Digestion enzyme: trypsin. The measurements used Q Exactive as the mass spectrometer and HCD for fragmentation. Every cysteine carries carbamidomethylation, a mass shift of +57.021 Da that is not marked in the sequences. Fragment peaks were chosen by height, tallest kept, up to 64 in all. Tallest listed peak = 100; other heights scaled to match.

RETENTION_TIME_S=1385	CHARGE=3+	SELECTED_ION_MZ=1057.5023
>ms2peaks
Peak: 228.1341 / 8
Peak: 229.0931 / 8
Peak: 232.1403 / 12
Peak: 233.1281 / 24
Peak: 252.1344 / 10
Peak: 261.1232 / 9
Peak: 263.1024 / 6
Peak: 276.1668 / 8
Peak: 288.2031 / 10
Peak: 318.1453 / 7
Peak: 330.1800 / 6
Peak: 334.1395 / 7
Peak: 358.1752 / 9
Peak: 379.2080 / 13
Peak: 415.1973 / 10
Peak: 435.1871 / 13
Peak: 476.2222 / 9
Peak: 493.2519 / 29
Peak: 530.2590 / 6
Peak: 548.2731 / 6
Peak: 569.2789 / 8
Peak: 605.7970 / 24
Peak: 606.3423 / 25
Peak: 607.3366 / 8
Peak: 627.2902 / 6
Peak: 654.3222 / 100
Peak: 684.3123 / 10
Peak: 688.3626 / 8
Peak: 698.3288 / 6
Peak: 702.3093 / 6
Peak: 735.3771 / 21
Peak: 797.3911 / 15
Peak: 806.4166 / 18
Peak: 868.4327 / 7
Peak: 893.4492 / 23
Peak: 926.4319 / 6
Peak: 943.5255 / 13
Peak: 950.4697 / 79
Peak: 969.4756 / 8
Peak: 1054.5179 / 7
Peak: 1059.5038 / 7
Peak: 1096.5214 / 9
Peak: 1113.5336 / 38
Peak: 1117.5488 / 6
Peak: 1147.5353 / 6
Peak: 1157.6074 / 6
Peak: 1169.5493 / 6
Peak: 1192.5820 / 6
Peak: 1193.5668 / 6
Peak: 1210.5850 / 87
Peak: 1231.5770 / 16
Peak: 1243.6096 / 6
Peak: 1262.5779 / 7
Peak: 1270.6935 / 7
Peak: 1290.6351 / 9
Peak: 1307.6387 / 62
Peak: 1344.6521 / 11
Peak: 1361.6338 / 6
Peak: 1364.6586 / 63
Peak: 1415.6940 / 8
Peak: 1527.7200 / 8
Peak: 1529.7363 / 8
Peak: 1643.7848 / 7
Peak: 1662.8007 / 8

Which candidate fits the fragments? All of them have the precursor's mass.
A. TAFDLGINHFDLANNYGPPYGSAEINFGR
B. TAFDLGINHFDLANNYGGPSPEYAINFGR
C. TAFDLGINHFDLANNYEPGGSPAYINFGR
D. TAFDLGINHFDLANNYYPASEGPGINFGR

Which one? A, TAFDLGINHFDLANNYGPPYGSAEINFGR.

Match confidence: firm, 99%
Fragment matches: 228.1341 = int. IN, 229.0931 = int. NN, 232.1403 = y2, 233.1281 = int. PY-28, 252.1344 = int. GPP, 261.1232 = int. PY, 263.1024 = int. FD, 318.1453 = int. YGP, 334.1395 = int. AFD, 358.1752 = int. PPY, 379.2080 = y3, 415.1973 = int. YGPP, 435.1871 = b4, 476.2222 = y4-17, 493.2519 = y4, 530.2590 = b5-18, 548.2731 = b5, 605.7970 = y11^2+, 606.3423 = y5, 654.3222 = y12^2+, 735.3771 = y6, 806.4166 = y7, 893.4492 = y8, 950.4697 = y9, 969.4756 = b9, 1113.5336 = y10, 1192.5820 = y11-18, 1193.5668 = y11-17, 1210.5850 = y11, 1231.5770 = b11, 1307.6387 = y12, 1344.6521 = b12, 1364.6586 = y13, 1415.6940 = b13, 1527.7200 = y14, 1529.7363 = b14, 1643.7848 = b15